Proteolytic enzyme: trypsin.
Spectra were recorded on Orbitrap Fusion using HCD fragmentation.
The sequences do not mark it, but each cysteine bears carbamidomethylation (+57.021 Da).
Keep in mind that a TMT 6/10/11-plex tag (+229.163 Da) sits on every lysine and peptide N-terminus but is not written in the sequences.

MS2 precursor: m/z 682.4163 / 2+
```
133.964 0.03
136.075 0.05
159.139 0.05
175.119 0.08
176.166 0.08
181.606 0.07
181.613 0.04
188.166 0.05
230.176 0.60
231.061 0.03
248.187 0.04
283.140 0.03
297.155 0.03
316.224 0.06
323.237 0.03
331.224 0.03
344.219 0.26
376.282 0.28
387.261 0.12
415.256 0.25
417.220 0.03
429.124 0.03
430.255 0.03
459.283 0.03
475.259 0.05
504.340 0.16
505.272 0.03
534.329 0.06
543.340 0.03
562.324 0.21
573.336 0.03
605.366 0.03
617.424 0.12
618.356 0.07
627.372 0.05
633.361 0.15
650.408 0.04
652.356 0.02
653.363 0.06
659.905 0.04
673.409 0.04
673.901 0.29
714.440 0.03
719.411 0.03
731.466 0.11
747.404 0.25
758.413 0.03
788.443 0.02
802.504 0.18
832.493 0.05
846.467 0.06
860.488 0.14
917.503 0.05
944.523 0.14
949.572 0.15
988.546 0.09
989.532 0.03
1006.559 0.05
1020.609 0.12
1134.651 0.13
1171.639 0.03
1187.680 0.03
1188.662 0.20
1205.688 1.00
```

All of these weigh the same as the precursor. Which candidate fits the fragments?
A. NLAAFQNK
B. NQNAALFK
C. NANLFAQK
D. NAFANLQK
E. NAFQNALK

Option D.

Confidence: high, 99%
Ion assignments: {"a1+": 316.224, "b1+": 344.219, "y1+": 376.282, "a2+": 387.261, "b2+": 415.256, "y2+": 504.340, "a3+": 534.329, "b3+": 562.324, "a4+": 605.366, "y3+": 617.424, "b4+": 633.361, "prec-H2O++": 673.409, "prec-NH3++": 673.901, "y4-NH3+": 714.440, "a5+": 719.411, "y4+": 731.466, "b5+": 747.404, "y5+": 802.504, "a6+": 832.493, "b6+": 860.488, "y6+": 949.572, "b7+": 988.546, "y7+": 1020.609}